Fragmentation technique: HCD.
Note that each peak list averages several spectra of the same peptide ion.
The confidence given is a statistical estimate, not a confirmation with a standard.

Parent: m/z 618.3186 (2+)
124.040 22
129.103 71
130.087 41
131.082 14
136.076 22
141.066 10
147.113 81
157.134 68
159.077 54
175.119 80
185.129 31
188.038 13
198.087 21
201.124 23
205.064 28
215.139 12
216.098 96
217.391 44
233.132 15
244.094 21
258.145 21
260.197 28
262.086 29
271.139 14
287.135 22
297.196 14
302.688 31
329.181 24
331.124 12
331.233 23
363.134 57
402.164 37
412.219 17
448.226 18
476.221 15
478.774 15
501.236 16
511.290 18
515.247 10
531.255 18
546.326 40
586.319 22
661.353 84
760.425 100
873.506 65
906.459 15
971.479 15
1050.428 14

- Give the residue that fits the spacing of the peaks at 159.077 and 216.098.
  The difference is 57.021, which corresponds to glycine (G), residue mass 57.021.

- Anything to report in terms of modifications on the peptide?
  Yes (oxidation on M4).

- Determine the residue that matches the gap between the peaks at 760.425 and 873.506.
  The gap amounts to 113.081; the matching residue is leucine or isoleucine (L/I) at residue mass 113.084.

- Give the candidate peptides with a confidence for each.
  - TGGM[Oxidation]LVDSQAIK (confidence 99%)

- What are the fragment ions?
  y7 at 760.425 | b3 at 216.098 | y6 at 661.353 | y1 at 147.113 | y1-H2O at 129.103 | internal-AI-CO at 157.134 | y8 at 873.506 | b4 at 363.134 | b2 at 159.077 | y1-NH3 at 130.087 | y5 at 546.326 | internal-DSQA at 402.164 | internal-AI at 185.129 | internal-GGM[Oxidation] at 262.086 | internal-GM[Oxidation] at 205.064 | y2 at 260.197 | y3 at 331.233 | prec-CH4SO 2+ at 586.319 | internal-SQA at 287.135 | b3-H2O at 198.087 | a5 at 448.226 | b6-CH4SO at 511.290 | b5-CH4SO at 412.219 | b5 at 476.221 | a2 at 131.082 | internal-DSQ at 331.124 | b2-H2O at 141.066